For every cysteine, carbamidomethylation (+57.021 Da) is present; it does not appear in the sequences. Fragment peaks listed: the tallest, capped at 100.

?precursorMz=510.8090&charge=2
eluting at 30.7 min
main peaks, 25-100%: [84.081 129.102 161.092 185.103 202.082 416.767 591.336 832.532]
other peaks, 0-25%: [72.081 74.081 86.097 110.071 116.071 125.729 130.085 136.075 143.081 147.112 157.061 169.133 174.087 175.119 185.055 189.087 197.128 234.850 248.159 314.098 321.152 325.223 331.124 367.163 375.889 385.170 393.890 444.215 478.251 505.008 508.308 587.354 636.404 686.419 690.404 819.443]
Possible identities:
1. STPVKVYVK (high, 95%)
Mods: none | Chemical formula: C48H81N11O13 | Calculated monoisotopic mass: 1019.6015 Da | Error: +1.9 ppm | Explained intensity: 47% | Cleavages seen: 4 of 8 | Protein match: 2,3,4,5-tetrahydropyridine-2,6-dicarboxylate N-acetyltransferase (dapH, A0ABM5LW00) | Organism: Bacillus atrophaeus
Fragment annotation:
Imm-V 72.081
Imm-K-NH3 84.081
y1-H2O 129.102
y1-NH3 130.085
Imm-Y 136.075
y1 147.112
a2 161.092
b2 189.087
internal PVK 325.223
y7^2 416.767
y4 508.308
internal PVKVY 587.354
y5 636.404
internal PVKVYV 686.419
y7 832.532
Probably mixed in: SNEVLTETK, 2+, precursor 510.76. Ions: b2 202.082, y2 248.159, b3 331.124, y4 478.251, y5 591.336, y6 690.404, y7 819.443

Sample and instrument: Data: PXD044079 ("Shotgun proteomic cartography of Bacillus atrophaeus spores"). The sample under study is from Bacillus atrophaeus ATCC 9372. Recorded for this sample: strain: ATCC 9372; material: spores; extract: SDS-PAGE single band, trypsin digest. The protease used was trypsin. Acquired on Q Exactive HF.